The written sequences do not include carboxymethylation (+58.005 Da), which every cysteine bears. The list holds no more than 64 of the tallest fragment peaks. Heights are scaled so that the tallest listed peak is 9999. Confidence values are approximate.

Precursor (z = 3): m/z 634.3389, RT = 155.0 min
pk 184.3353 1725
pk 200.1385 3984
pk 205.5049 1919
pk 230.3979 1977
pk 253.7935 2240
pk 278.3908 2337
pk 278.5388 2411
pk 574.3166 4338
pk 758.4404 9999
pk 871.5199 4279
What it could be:
#1 NLLSSWDDVIAIADQLK - 0.60
Assignments: 200.1385 [a2]; 574.3166 [y5]; 758.4404 [y7]; 871.5199 [y8]

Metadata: This one is from Sus scrofa. Conditions of this sample: material: vocal fold; treatment: native (not decellularized). The peptides come from proteins digested with trypsin. Instrument: Orbitrap Fusion.